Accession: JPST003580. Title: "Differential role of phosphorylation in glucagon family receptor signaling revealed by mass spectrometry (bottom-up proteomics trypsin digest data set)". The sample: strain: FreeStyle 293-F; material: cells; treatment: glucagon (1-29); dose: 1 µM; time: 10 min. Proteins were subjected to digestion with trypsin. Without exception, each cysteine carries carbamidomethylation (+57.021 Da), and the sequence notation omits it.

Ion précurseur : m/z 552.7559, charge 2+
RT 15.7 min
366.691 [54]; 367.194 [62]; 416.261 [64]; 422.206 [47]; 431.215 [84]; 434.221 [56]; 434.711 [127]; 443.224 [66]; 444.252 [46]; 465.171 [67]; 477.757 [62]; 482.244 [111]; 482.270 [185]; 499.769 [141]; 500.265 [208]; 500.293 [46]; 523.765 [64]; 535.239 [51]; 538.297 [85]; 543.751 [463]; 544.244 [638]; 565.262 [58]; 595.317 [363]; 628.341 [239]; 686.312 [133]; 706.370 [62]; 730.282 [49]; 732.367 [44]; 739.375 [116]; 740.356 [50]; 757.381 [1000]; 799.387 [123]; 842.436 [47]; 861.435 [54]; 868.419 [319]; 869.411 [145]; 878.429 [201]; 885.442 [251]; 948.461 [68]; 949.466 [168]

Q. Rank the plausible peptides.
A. QDEHGYISR
Match confidence: near certain, 99%
Could also be: none found

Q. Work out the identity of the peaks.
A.
366.691,y6(2+)
422.206,y7-18(2+)
431.215,y7(2+)
538.297,y4
543.751,precursor-18(2+)
544.244,precursor-17(2+)
595.317,y5
730.282,b6
732.367,y6
861.435,y7

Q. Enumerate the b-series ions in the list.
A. b6.